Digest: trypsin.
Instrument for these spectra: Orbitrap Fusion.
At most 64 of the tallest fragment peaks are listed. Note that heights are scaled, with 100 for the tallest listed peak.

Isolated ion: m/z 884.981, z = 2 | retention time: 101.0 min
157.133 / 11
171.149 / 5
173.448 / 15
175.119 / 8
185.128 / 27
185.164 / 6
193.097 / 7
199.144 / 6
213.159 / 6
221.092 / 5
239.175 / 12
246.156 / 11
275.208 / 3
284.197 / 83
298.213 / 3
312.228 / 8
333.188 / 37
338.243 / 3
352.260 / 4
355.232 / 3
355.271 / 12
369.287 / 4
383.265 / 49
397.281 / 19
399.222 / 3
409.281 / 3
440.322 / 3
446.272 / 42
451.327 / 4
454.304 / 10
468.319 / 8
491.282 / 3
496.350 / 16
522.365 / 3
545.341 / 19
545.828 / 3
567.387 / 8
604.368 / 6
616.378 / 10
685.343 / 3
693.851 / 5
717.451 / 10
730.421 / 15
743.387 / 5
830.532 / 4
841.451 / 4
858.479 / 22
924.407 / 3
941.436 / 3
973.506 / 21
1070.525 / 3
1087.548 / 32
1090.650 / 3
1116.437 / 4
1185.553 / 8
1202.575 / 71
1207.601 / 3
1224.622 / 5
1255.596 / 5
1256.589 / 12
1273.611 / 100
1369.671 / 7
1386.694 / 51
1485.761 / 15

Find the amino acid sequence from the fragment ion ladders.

For precursor m/z 884.981 and charge 2+: neutral mass 1767.947 Da.

y series | from C-terminus | start H2O + H+ (19.018):
y1 175.119: +156.101 = R
y2 246.156: +71.037 = A
y3 333.188: +87.032 = S
y4 446.272: +113.084 = L/I
y5 545.341: +99.069 = V
y6 616.378: +71.037 = A
y7 730.421: +114.043 = N
y8 858.479: +128.058 = Q
y9 973.506: +115.027 = D
y10 1087.548: +114.042 = N
y11 1202.575: +115.027 = D
y12 1273.611: +71.036 = A
y13 1386.694: +113.083 = L/I
y14 1485.761: +99.067 = V
The gap from the last y ion to the whole peptide (MH+) is 283.19, which corresponds to a gap, left open

b series, N-terminal residue first, counted from a proton (1.007):
b2 185.128: +184.121 = possibly A + L/I (order not shown)
b3 284.197: +99.069 = V
b4 383.265: +99.068 = V
b5 496.350: +113.085 = L/I
b6 567.387: +71.037 = A
b(n) 1224.622: +657.235 = a gap, left open

From these steps alone: [gap 184.121]VVLADNDQNAVLSAR. L stands for leucine or isoleucine, which have the same mass.

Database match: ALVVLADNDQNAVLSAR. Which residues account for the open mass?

AL weighs 184.121, for the gap of 184.121.
Peptide mass: 1767.948 Da (calculated).

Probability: 0.99
Ions assigned:
mz,ion
157.13,a2
171.15,int VV-CO
175.12,y1
185.13,b2
185.16,int LV-CO
199.14,int VV
213.16,int LV
246.16,y2
284.20,b3
312.23,int LVV
333.19,y3
355.27,a4
383.27,b4
399.22,int VLAD
446.27,y4
496.35,b5
545.34,y5
567.39,b6
616.38,y6
685.34,y13-NH3++
693.85,y13++
730.42,y7
743.39,y14++
841.45,y8-NH3
858.48,y8
973.51,y9
1070.53,y10-NH3
1087.55,y10
1185.55,y11-NH3
1202.58,y11
1207.60,b12-NH3
1224.62,b12
1255.60,y12-H2O
1256.59,y12-NH3
1273.61,y12
1369.67,y13-NH3
1386.69,y13
1485.76,y14